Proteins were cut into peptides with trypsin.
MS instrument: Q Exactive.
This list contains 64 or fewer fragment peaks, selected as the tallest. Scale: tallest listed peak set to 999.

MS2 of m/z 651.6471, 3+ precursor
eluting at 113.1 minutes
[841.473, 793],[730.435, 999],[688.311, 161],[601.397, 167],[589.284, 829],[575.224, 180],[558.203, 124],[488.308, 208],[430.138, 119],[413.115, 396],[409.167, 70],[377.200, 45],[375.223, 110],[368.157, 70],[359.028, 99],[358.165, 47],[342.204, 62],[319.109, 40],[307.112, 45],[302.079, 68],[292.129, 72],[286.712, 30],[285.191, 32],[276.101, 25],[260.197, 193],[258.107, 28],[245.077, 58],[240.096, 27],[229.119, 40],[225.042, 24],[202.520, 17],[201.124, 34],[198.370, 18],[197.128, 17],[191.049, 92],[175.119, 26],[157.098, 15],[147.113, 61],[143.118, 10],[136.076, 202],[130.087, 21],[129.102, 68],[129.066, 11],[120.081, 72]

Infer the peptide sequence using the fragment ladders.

With m/z 651.6471 and charge 3+, the precursor has a neutral mass of 1951.919 Da.

y ladder as read from the C-terminus, with water plus a proton (19.018) as the base:
y1 147.113: +128.095 = K
y2 260.197: +113.084 = L/I
y3 375.223: +115.026 = D
y4 488.308: +113.085 = L/I
y5 601.397: +113.089 = L/I
y6 730.435: +129.038 = E
Interval from the last y ion to the full peptide (MH+): 1222.49 = residues not identified by this step

b fragments, read from the N-terminus, starting with one proton (1.007):
b1 191.049: +190.042 = M(+15.99) with the terminal +43.01
b2 319.109: +128.060 = Q
b4 575.224: +256.115 = a gap consistent with Q + Q
b5 688.311: +113.087 = L/I

Given the precursor mass, the b ion at 688.311 and the y ion at 730.435 break bonds that are 535.19 apart: residues not identified by this step

So far the sequence reads [Carbamyl]-M[Oxidation]Q<gap 256.115>L<gap 535.19>ELLDLK, with masses in place of the unread parts. L stands for leucine or isoleucine, which have the same mass.

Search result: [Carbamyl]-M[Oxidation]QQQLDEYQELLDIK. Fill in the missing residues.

256.115 Da is QQ, whose residues add up to 256.117.
535.19 Da is DEYQ, whose residues add up to 535.191.
Peptide mass: 1951.920 Da (calculated).

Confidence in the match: very likely
Ion assignments: 730.435 -> y6, 841.473 -> y7-NH3, 488.308 -> y4, 136.076 -> immonium Y, 260.197 -> y2, 575.224 -> b4, 601.397 -> y5, 688.311 -> b5, 558.203 -> b4-NH3, 430.138 -> b3-NH3, 375.223 -> y3, 191.049 -> b1, 292.129 -> internal-YQ, 302.079 -> b2-NH3, 129.102 -> y1-H2O, 342.204 -> internal-LLD, 147.113 -> y1, 245.077 -> internal-DE, 229.119 -> internal-LD, 319.109 -> b2, 201.124 -> internal-LD-CO, 258.107 -> internal-QE, 240.096 -> internal-QE-H2O, 130.087 -> y1-NH3